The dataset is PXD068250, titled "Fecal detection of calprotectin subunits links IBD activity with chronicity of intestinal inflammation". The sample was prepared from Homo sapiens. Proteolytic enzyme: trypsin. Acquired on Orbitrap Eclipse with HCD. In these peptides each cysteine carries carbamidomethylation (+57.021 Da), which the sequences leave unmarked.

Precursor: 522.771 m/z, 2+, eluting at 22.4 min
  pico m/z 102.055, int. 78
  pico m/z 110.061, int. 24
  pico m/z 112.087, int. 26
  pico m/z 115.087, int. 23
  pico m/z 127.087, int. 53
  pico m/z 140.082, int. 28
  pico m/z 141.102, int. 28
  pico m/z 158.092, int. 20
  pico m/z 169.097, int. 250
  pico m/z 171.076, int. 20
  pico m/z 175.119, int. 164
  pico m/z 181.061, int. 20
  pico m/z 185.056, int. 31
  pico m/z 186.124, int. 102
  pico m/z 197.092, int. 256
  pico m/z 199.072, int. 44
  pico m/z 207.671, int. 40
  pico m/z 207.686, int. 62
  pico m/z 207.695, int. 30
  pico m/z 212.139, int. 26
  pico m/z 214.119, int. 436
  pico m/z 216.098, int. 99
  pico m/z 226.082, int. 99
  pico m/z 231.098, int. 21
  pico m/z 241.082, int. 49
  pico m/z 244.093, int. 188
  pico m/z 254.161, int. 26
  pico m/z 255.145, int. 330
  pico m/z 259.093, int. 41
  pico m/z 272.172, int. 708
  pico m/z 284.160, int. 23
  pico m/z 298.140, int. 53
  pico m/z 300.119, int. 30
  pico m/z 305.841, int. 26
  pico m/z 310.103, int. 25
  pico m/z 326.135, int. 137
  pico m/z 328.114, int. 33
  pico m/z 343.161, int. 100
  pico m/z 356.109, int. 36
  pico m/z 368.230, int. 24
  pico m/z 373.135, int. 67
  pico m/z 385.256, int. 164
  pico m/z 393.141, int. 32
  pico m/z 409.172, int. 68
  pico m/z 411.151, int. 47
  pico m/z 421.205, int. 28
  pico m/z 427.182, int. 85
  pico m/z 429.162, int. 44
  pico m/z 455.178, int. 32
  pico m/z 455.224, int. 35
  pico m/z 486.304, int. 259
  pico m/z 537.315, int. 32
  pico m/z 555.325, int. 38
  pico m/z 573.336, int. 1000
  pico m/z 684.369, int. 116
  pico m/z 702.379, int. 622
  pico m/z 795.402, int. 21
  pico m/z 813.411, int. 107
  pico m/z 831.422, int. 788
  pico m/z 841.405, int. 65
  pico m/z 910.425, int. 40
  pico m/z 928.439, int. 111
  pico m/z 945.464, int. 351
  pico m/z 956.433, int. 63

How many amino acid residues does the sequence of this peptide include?
Residue count: 9.

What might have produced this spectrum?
{"VNEESTIPR": "99%"}

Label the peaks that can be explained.
| m/z | ion |
|---|---|
| 175.119 | y1 +R |
| 272.172 | y2 +P |
| 385.256 | y3 +I |
| 486.304 | y4 +T |
| 573.336 | y5 +S |
| 702.379 | y6 +E |
| 831.422 | y7 +E |
| 945.464 | y8 +N |
| 214.119 | b2 +VN |
| 343.161 | b3 +E |
| 158.092 | y1-NH3 |
| 254.161 | y2-H2O |
| 255.145 | y2-NH3 |
| 368.230 | y3-NH3 |
| 555.325 | y5-H2O |
| 684.369 | y6-H2O |
| 813.411 | y7-H2O |
| 928.439 | y8-NH3 |
| 197.092 | b2-NH3 |
| 326.135 | b3-NH3 |
| 455.178 | b4-NH3 |
| 186.124 | a2 |
| 216.098 | int. NE-CO |
| 226.082 | int. NE-H2O |
| 231.098 | int. EE-CO |
| 241.082 | int. EE-H2O |
| 244.093 | int. NE |
| 259.093 | int. EE |
| 373.135 | int. NEE |
| 102.055 | imm(E) |
| 112.087 | imm(R-NH3) |

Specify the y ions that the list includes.
y1, y2, y3, y4, y5, y6, y7 and y8.

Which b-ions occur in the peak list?
b2 and b3.

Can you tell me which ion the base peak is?
m/z 573.336 is identified as y5, representing the last 5 residues (STIPR), charge 1+.